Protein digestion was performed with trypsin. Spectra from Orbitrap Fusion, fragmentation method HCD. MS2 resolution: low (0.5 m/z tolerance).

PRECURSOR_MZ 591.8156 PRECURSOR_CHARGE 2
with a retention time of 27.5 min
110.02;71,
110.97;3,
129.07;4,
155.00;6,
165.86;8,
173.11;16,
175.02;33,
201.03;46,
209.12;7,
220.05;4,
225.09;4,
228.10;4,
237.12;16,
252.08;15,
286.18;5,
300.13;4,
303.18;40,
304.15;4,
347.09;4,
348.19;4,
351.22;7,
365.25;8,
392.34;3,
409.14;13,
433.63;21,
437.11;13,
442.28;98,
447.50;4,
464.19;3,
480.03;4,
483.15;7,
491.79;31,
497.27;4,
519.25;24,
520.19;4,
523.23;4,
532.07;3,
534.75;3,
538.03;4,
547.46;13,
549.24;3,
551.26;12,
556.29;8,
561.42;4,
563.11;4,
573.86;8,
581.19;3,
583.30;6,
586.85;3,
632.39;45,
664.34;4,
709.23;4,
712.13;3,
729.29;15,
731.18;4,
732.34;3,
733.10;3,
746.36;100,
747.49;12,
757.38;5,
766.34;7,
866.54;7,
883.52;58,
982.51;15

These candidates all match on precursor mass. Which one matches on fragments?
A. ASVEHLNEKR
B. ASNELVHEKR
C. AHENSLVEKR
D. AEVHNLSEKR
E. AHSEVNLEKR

AEVHNLSEKR (D). The matched b and y ions number 3 for A, 3 for B, 5 for C, 15 for D and 4 for E.

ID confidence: 0.99
Peak identities: 110.02 -> imm H; 173.11 -> a2; 175.02 -> y1; 201.03 -> b2; 286.18 -> y2-17; 300.13 -> b3; 303.18 -> y2; 409.14 -> a4; 437.11 -> b4; 442.28 -> y7^2+; 491.79 -> y8^2+; 519.25 -> y4; 520.19 -> y4 M+1; 523.23 -> a5; 547.46 -> y9-18^2+; 551.26 -> b5; 556.29 -> y9^2+; 632.39 -> y5; 664.34 -> b6; 729.29 -> y6-17; 746.36 -> y6; 747.49 -> y6 M+1; 883.52 -> y7; 982.51 -> y8